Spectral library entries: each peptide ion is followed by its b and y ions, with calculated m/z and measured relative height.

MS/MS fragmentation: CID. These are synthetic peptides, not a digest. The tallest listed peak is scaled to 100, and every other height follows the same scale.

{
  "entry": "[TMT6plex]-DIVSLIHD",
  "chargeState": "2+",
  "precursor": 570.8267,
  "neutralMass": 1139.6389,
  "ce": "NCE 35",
  "data": [[271.104, 36.0, "y2"], [345.197, 3.0, "b1"], [384.188, 5.0, "y3"], [458.281, 4.0, "b2"], [497.272, 1.0, "y4"], [504.308, 55.0, "b7²⁺"], [584.304, 2.0, "y5"], [644.382, 7.0, "b4"], [683.372, 2.0, "y6"], [757.466, 36.0, "b5"], [796.456, 1.0, "y7"], [870.550, 100.0, "b6"]]
}

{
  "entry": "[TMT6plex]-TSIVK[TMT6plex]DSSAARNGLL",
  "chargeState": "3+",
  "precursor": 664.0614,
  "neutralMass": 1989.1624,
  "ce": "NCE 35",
  "data": [[331.218, 4.0, "b1"], [418.250, 4.0, "b2"], [444.749, 2.0, "y9²⁺"], [494.334, 9.0, "b5²⁺"], [502.262, 3.0, "y10²⁺"], [531.334, 15.0, "b3"], [551.847, 100.0, "b6²⁺"], [572.352, 6.0, "y5"], [595.363, 9.0, "b7²⁺"], [630.402, 13.0, "b4"], [638.879, 12.0, "b8²⁺"], [643.389, 79.0, "y6"], [674.398, 13.0, "b9²⁺"], [680.891, 7.0, "y11²⁺"], [709.916, 13.0, "b10²⁺"], [714.426, 4.0, "y7"], [730.425, 9.0, "y12²⁺"], [786.967, 3.0, "y13²⁺"], [787.967, 6.0, "b11²⁺"], [801.458, 6.0, "y8"], [830.483, 25.0, "y14²⁺"], [844.988, 2.0, "b12²⁺"], [873.499, 4.0, "b13²⁺"], [888.490, 51.0, "y9"], [930.041, 4.0, "b14²⁺"], [1003.517, 5.0, "y10"]]
}

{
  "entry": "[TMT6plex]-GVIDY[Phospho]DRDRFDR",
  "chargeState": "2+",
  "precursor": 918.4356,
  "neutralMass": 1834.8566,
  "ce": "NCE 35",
  "data": [[386.260, 2.0, "b2"], [490.239, 2.0, "y7²⁺"], [499.344, 3.0, "b3"], [593.315, 6.0, "y4"], [611.754, 2.0, "y8²⁺"], [614.371, 39.0, "b4"], [622.281, 1.0, "b8²⁺"], [700.332, 3.0, "b9²⁺"], [708.342, 3.0, "y5"], [725.809, 3.0, "y10²⁺"], [773.866, 6.0, "b10²⁺"], [775.343, 2.0, "y11²⁺"], [831.380, 33.0, "b11²⁺"], [857.401, 13.0, "b5"], [864.443, 100.0, "y6"], [972.428, 29.0, "b6"], [979.470, 1.0, "y7"], [1128.529, 4.0, "b7"], [1222.500, 9.0, "y8"], [1243.556, 14.0, "b8"], [1337.527, 1.0, "y9"], [1399.657, 2.0, "b9"], [1450.611, 1.0, "y10"], [1546.725, 4.0, "b10"], [1661.752, 29.0, "b11"]]
}

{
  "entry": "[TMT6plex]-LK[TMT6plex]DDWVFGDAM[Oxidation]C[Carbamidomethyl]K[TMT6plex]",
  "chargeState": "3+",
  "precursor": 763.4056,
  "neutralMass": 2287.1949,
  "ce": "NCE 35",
  "data": [[343.254, 4.2, "b1"], [376.276, 12.5, "y1"], [377.693, 8.3, "y4²⁺"], [408.273, 37.5, "b3²⁺"], [465.787, 100.0, "b4²⁺"], [536.306, 16.7, "y2"], [537.252, 12.5, "y7²⁺"], [558.826, 25.0, "b5²⁺"], [608.361, 58.3, "b6²⁺"], [681.895, 29.2, "b7²⁺"], [683.342, 12.5, "y3"], [710.405, 29.2, "b8²⁺"], [767.919, 8.3, "b9²⁺"], [803.438, 20.8, "b10²⁺"], [869.406, 4.2, "y5"], [876.955, 8.3, "b11²⁺"], [926.427, 12.5, "y6"], [1073.496, 16.7, "y7"], [1215.714, 8.3, "b6"], [1358.643, 16.7, "y9"], [1473.670, 4.2, "y10"]]
}

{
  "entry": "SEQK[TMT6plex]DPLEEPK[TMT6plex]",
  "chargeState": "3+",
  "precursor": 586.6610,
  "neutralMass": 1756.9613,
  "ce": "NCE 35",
  "data": [[217.082, 2.0, "b2"], [237.168, 5.0, "y2²⁺"], [301.689, 1.0, "y3²⁺"], [345.140, 2.0, "b3"], [351.703, 2.0, "b4²⁺"], [366.210, 2.0, "y4²⁺"], [376.276, 13.0, "y1"], [409.216, 6.0, "b5²⁺"], [457.743, 4.0, "b6²⁺"], [471.279, 6.0, "y6²⁺"], [473.328, 100.0, "y2"], [514.285, 30.0, "b7²⁺"], [528.792, 1.0, "y7²⁺"], [578.806, 33.0, "b8²⁺"], [602.371, 30.0, "y3"], [643.327, 96.0, "b9²⁺"], [691.854, 1.0, "b10²⁺"], [702.398, 7.0, "b4"], [707.421, 7.0, "y8²⁺"], [731.414, 33.0, "y4"], [771.451, 2.0, "y9²⁺"], [817.425, 31.0, "b5"], [844.498, 3.0, "y5"], [941.551, 6.0, "y6"], [1027.562, 3.0, "b7"], [1156.605, 1.0, "b8"]]
}

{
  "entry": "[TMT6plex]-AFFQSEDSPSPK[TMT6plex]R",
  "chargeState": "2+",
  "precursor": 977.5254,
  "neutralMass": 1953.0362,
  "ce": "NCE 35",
  "data": [[301.207, 2.0, "b1"], [448.276, 7.0, "b2"], [450.777, 3.0, "y6²⁺"], [595.344, 6.0, "b3"], [629.430, 3.0, "y3"], [716.462, 2.0, "y4"], [723.403, 9.0, "b4"], [753.891, 1.0, "y11²⁺"], [810.435, 3.0, "b5"], [813.514, 11.0, "y5"], [827.425, 4.0, "y12²⁺"], [890.470, 4.0, "b12²⁺"], [900.546, 100.0, "y6"], [939.477, 9.0, "b6"], [1015.573, 6.0, "y7"], [1054.504, 84.0, "b7"], [1141.536, 5.0, "b8"], [1144.616, 2.0, "y8"], [1231.648, 6.0, "y9"], [1325.621, 4.0, "b10"], [1359.707, 2.0, "y10"], [1506.775, 4.0, "y11"], [1653.843, 3.0, "y12"], [1779.932, 4.0, "b12"]]
}